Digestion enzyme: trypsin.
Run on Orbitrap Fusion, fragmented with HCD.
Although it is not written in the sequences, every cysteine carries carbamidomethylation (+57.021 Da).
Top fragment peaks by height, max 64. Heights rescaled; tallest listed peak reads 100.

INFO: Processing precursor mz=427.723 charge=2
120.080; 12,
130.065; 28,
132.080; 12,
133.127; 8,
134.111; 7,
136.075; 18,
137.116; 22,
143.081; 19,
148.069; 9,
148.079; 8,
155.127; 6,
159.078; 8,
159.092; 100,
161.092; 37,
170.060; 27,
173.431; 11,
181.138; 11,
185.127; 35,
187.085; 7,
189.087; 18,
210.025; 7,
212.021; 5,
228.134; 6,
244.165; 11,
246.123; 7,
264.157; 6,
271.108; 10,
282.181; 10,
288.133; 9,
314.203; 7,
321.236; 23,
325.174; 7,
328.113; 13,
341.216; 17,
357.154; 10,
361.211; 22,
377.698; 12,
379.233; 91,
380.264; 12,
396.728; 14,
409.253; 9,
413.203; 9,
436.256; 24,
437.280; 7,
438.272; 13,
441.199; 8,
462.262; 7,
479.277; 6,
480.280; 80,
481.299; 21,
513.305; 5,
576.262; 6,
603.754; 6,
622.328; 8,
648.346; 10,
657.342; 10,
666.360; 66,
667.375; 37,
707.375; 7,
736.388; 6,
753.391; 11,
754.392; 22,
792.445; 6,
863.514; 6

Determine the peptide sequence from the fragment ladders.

The precursor at m/z 427.723 with charge 2+ has a neutral mass of 853.431 Da.

We read the y series from the C-terminus, starting from water plus a proton (19.018):
y1 185.127: +166.109 = R(+10.01)
y2 282.181: +97.054 = P
y3 379.233: +97.052 = P
y4 480.280: +101.047 = T
y5 666.360: +186.080 = W
y6 753.391: +87.031 = S
From the final y ion to the full peptide (MH+): 101.05 = T

With a calculated mass of 853.432 Da, TSWTPPR[Label:13C(6)15N(4)] is the matched peptide.

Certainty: almost certain, 99%
Marked peaks: y(1) (185.127), y(2) (282.181), y(3) (379.233), y(4) (480.280), y(5) (666.360), y(6) (753.391), b(2) (189.087), y(5)-H2O (648.346), y(5)-NH3 2+ (325.174), b(3)-H2O (357.154), a(2) (161.092), int(WT) (288.133), imm. W (159.092)